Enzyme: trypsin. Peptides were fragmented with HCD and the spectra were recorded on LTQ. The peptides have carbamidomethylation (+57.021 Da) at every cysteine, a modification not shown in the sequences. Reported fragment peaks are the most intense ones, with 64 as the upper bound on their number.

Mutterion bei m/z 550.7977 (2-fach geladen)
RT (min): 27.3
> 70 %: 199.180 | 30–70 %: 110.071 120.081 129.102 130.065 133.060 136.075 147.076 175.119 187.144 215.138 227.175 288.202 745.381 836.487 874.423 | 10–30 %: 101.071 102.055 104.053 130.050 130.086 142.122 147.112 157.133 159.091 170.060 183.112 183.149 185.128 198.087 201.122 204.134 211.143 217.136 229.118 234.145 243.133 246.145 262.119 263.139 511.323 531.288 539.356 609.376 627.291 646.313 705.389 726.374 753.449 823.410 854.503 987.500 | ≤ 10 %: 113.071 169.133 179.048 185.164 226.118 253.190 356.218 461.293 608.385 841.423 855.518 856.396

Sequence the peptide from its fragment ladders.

Since the precursor at m/z 550.7977 has charge 2+, its neutral mass is 1099.581 Da.

y series, read from the C-terminus, beginning at water plus a proton (19.018):
y1 175.119: +156.101 = R
y2 288.202: +113.083 = L/I
y4 531.288: +243.086 = a gap (could be D + Q, or E + N, or G + W, in either order)
y5 646.313: +115.025 = D
y6 745.381: +99.068 = V
y7 874.423: +129.042 = E
y8 987.500: +113.077 = L/I
From the last y ion to the whole peptide (MH+): 113.09 = L/I

Stepping through the b ions from the N-terminus, beginning from a proton (1.007):
b2 227.175: +226.168 = a gap consistent with L/I + L/I
b3 356.218: +129.043 = E

These singly charged ions give only part of the sequence: LLEVD[243.086]LR. L = Leu or Ile.

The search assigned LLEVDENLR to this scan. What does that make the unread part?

EN weighs 243.086, for the gap of 243.086.
The peptide's calculated mass is 1099.587 Da.

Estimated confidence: 0.90
Peaks accounted for: 102.055 -> Imm-E, 175.119 -> y1, 199.180 -> a2, 227.175 -> b2, 288.202 -> y2, 356.218 -> b3, 531.288 -> y4, 646.313 -> y5, 745.381 -> y6, 874.423 -> y7, 987.500 -> y8